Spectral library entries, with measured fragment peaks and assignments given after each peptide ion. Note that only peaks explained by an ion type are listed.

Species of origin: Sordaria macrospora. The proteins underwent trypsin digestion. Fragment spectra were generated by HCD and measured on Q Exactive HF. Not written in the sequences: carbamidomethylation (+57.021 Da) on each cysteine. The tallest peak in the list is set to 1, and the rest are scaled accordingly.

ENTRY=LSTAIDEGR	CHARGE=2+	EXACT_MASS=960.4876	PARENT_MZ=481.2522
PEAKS
74.061, 0.22 immonium T
84.045, 0.13 immonium E-H2O
86.097, 1.00 immonium L/I
145.098, 0.14 int(TA-CO)
155.082, 0.04 int(TA-H2O)
173.093, 0.11 int(TA)
173.129, 0.28 a(2)
175.119, 0.04 y(1)
183.113, 0.04 b(2)-H2O
201.124, 0.12 b(2)
215.114, 0.03 y(2)-NH3
229.119, 0.02 int(ID)
232.142, 0.21 y(2)
284.161, 0.12 b(3)-H2O
361.183, 0.40 y(3)
476.211, 0.44 y(4)
589.297, 0.37 y(5)
660.335, 0.31 y(6)
761.382, 0.29 y(7)
848.410, 0.15 y(8)
//
ID confidence: 0.99

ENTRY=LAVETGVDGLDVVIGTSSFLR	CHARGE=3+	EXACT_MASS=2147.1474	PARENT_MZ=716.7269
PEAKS
157.134, 0.05 a(2)
158.093, 0.01 y(1)-NH3
171.113, 0.06 int(AV)
175.119, 0.10 y(1)
185.129, 0.14 b(2)
185.166, 0.06 int(VI-CO)
187.108, 0.02 int(VD-CO)
201.125, 0.01 int(VE-CO)
213.160, 0.03 int(VI)
215.103, 0.04 int(VD)
229.118, 0.06 int(VE)
258.146, 0.01 int(TGV)
271.177, 0.03 y(2)-NH3
284.196, 0.05 b(3)
286.140, 0.05 int(DGL)
288.203, 0.03 y(2)
373.170, 0.02 int(TGVD)
387.189, 0.01 int(VETG)
413.241, 0.04 b(4)
435.274, 0.02 y(3)
514.288, 0.04 b(5)
522.307, 0.08 y(4)
553.297, 0.02 b(6)-H2O
571.310, 0.07 b(6)
609.337, 0.12 y(5)
642.388, 0.02 a(7)
652.360, 0.02 b(7)-H2O
670.378, 0.09 b(7)
710.383, 0.21 y(6)
749.394, 0.14 y(7)-H2O
767.406, 1.00 y(7)
785.401, 0.05 b(8)
824.420, 0.01 b(9)-H2O
842.423, 0.07 b(9)
862.480, 0.09 y(8)-H2O
880.490, 0.54 y(8)
955.503, 0.05 b(10)
961.540, 0.04 y(9)-H2O
979.561, 0.17 y(9)
1052.521, 0.04 b(11)-H2O
1070.537, 0.24 b(11)
1078.615, 0.01 y(10)
1151.594, 0.02 b(12)-H2O
1169.600, 0.05 b(12)
1193.648, 0.05 y(11)
//
ID confidence: 0.99

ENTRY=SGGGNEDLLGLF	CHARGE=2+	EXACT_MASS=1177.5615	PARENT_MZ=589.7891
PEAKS
86.097, 0.93 immonium L/I
120.081, 1.00 immonium F
143.118, 0.27 int(LG-CO)
166.087, 0.71 y(1)
171.114, 0.11 int(LG)
229.119, 0.02 int(DL)
244.091, 0.02 int(NE)
259.103, 0.02 b(4)
279.171, 0.07 y(2)
356.122, 0.03 b(5)-NH3
399.226, 0.02 int(DLLG)
485.165, 0.04 b(6)-NH3
502.193, 0.02 b(6)
599.205, 0.03 b(7)-H2O
600.190, 0.02 b(7)-NH3
617.214, 0.08 b(7)
712.293, 0.06 b(8)-H2O
713.268, 0.03 b(8)-NH3
730.300, 0.04 b(8)
882.395, 0.02 b(10)-H2O
900.411, 0.02 b(10)
//
ID confidence: 0.99

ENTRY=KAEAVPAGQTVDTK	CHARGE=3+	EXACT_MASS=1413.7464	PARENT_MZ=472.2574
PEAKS
102.056, 0.09 immonium E
129.067, 0.05 int(AG)
129.103, 0.68 y(1)-H2O
130.087, 0.23 y(1)-NH3
141.103, 0.32 int(PA-CO)
143.118, 0.07 int(AV-CO)
147.114, 0.36 y(1)
169.098, 0.26 int(PA)
171.115, 0.05 int(AV)
173.093, 0.16 y(3)-H2O++
173.129, 0.20 int(TV-CO)
183.113, 0.09 b(2)-NH3
201.087, 0.22 int(AE)
201.124, 0.05 int(TV)
226.120, 0.05 int(PAG)
230.151, 0.17 y(2)-H2O
248.161, 0.59 y(2)
272.125, 0.19 int(AEA)
311.172, 0.08 b(3)-H2O
329.182, 0.05 b(3)
363.188, 0.17 y(3)
400.220, 0.25 b(4)
462.258, 0.08 y(4)
499.290, 1.00 b(5)
563.304, 0.19 y(5)
748.379, 0.10 y(7)
819.420, 0.09 y(8)
//
ID confidence: 0.99